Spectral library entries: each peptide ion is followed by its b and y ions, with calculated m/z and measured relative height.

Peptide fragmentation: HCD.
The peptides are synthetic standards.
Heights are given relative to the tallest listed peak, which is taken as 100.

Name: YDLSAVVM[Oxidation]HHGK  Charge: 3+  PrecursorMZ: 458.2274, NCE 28
```text
147.113;29% y1
204.134;16% y2
279.098;48% b2
341.193;7% y3
412.216;11% y7++
447.734;27% y8++
478.252;15% y4
491.250;76% y9++
547.792;100% y10++
605.306;85% y11++
625.287;13% y5
724.356;24% y6
823.424;11% y7
894.461;7% y8
981.493;12% y9
```

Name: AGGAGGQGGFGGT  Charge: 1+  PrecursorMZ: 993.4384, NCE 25
```text
129.066;1% b2
177.087;1% y2
186.087;3% b3
234.108;1% y3
257.124;6% b4
314.146;11% b5
371.167;16% b6
381.177;5% y4
438.198;3% y5
495.220;25% y6
499.226;92% b7
556.247;31% b8
613.269;34% b9
623.278;31% y7
680.300;34% y8
737.321;60% y9
760.337;100% b10
808.358;16% y10
817.359;40% b11
865.380;40% y11
874.380;44% b12
922.401;9% y12
```

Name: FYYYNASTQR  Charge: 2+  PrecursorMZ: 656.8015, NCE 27
```text
175.119;4% y1
303.178;3% y2
311.139;67% b2
338.672;1% y6++
404.225;6% y3
420.204;1% y7++
474.202;20% b3
491.257;25% y4
501.736;7% y8++
562.294;24% y5
583.267;2% y9++
637.266;1% b4
676.337;58% y6
751.309;1% b5
839.401;71% y7
1002.464;100% y8
1165.527;7% y9
```

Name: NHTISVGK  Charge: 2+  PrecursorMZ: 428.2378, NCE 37
```text
147.113;72% y1
204.134;100% y2
252.109;99% b2
303.203;29% y3
353.157;22% b3
390.235;34% y4
503.319;9% y5
553.273;7% b5
604.366;29% y6
```